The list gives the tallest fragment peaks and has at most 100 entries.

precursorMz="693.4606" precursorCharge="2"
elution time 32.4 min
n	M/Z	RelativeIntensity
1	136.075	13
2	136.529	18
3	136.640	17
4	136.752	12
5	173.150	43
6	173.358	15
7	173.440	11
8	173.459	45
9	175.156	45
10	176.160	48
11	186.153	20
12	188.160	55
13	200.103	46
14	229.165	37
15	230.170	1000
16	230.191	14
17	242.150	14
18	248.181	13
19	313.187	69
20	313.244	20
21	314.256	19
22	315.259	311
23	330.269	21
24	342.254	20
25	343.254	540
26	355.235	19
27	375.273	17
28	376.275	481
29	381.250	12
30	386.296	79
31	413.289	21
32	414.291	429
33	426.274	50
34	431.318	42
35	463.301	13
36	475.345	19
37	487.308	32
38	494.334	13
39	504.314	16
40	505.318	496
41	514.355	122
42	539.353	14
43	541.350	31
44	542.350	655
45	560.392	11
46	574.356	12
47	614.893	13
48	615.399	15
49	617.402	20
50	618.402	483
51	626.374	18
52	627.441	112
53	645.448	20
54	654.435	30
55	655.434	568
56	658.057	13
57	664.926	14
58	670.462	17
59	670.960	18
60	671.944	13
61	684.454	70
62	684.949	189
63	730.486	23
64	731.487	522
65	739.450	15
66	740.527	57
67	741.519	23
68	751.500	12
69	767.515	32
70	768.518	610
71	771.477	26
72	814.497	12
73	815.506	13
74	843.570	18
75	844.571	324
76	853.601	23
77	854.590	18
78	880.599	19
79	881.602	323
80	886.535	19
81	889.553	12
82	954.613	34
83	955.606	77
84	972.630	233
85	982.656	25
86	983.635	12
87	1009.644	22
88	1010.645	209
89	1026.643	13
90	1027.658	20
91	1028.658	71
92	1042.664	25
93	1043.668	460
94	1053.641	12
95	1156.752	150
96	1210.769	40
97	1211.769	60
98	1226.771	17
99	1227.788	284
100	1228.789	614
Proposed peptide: [TMT6plex]-LAQLLIEK[TMT6plex]
Match probability: 0.80
Other candidates: [TMT6plex]-IAQLIIEK[TMT6plex] 0.20
Ion assignments under the best match:
m/z 376.275: y1
m/z 505.318: y2
m/z 618.402: y3
m/z 731.487: y4
m/z 844.571: y5
m/z 972.630: y6
m/z 1043.668: y7
m/z 343.254: b1
m/z 414.291: b2
m/z 542.350: b3
m/z 655.434: b4
m/z 768.518: b5
m/z 881.602: b6
m/z 1010.645: b7
m/z 487.308: y2-H2O
m/z 954.613: y6-H2O
m/z 955.606: y6-NH3
m/z 1026.643: y7-NH3
m/z 315.259: a1
m/z 386.296: a2
m/z 514.355: a3
m/z 627.441: a4
m/z 740.527: a5
m/z 982.656: a7
m/z 684.454: precursor-H2O++
m/z 684.949: precursor-NH3++
m/z 200.103: internal-AQ
m/z 242.150: internal-QL
m/z 313.187: internal-AQL
m/z 355.235: internal-QLL
m/z 426.274: internal-AQLL
m/z 230.170: cleaved tag

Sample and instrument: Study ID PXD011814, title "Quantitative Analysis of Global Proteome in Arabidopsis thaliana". This sample is of Arabidopsis thaliana origin. The sample: material: seedling. The proteins had been digested by trypsin. Mass spectrometer Q Exactive, fragmentation HCD.